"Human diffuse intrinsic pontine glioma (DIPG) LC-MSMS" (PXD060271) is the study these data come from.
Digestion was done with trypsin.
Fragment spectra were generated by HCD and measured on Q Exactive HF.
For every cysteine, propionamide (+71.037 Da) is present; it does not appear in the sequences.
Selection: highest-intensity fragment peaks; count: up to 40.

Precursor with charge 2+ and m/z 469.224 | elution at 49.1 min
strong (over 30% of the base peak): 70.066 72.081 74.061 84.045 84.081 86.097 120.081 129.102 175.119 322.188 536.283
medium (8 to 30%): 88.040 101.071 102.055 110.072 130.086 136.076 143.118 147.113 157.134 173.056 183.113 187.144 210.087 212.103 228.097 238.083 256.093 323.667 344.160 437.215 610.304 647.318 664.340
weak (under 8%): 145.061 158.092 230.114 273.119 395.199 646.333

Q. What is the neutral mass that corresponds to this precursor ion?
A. 936.433 Da; that is (m/z − 1.00728) times 2.

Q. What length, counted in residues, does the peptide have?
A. A total of 8 residues.

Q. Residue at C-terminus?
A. Arginine (R)

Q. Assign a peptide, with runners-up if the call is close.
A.
1. DGTQVDFR - 99%

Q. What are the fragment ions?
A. 72.081 = imm(V), 74.061 = imm(T), 84.045 = imm(Q-NH3), 88.040 = a1, 101.071 = imm(Q), 120.081 = imm(F), 145.061 = a2, 158.092 = y1-NH3, 173.056 = b2, 175.119 = y1, 212.103 = TQ-H2O internal, 230.114 = TQ internal, 256.093 = b3-H2O, 322.188 = y2, 323.667 = y5-H2O++, 437.215 = y3, 536.283 = y4, 646.333 = y5-H2O, 647.318 = y5-NH3, 664.340 = y5

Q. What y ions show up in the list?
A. y1, y2, y3, y4 and y5.

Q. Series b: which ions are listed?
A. b2.